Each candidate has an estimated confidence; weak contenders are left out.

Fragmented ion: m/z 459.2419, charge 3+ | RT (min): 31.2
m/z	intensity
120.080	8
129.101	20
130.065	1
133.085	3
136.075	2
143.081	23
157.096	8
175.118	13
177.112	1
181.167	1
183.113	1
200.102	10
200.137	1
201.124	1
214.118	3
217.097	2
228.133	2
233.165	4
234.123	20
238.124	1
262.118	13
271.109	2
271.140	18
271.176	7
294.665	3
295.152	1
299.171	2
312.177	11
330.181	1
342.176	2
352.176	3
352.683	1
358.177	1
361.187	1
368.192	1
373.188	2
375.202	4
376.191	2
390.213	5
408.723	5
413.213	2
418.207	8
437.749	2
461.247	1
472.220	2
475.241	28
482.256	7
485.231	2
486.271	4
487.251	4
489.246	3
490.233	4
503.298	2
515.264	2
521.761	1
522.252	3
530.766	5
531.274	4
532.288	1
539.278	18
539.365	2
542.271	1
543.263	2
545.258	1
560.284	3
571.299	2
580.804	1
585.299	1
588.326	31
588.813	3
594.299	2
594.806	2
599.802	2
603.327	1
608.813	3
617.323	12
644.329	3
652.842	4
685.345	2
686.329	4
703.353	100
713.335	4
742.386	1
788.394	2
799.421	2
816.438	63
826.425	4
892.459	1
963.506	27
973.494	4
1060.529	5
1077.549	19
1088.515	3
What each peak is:
mz,ion
175.118,y1
312.177,y2
475.241,y3
238.124,y3++
588.326,y4
294.665,y4++
703.353,y5
352.176,y5++
816.438,y6
408.723,y6++
963.506,y7
482.256,y7++
1077.549,y8
539.278,y8++
588.813,y9++
617.323,y10++
652.842,y11++
143.081,b2
200.102,b3
299.171,b4
413.213,b5
560.284,b6
788.394,b8
295.152,y2-NH3
571.299,y4-NH3
685.345,y5-H2O
686.329,y5-NH3
1060.529,y8-NH3
530.766,y8-NH3++
608.813,y10-NH3++
644.329,y11-NH3++
542.271,b6-H2O
271.176,a4
532.288,a6
129.101,int. GV-CO
157.096,int. GV
214.118,int. VN
228.133,int. AGV
234.123,int. NF-CO
262.118,int. NF
271.140,int. GVN
342.176,int. AGVN
361.187,int. VNF
375.202,int. NFI
418.207,int. GVNF
490.233,int. NFID
120.080,immonium F
136.075,immonium Y
Best candidate: AAGVNFIDIYHR (confidence 99%)
Formula: C63H94N18O17
Matched intensity: 85%
Source protein: Quinone oxidoreductase 1 (qorA, A0A0D8FQQ3)
Position in protein: 36-47
Order taken from the database: none

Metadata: Source species: Ferrimicrobium acidiphilum DSM 19497. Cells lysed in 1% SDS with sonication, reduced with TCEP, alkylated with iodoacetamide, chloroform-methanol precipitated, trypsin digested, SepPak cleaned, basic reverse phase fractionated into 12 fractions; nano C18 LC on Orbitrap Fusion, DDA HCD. The digestion used trypsin. Acquired on Orbitrap Fusion with HCD.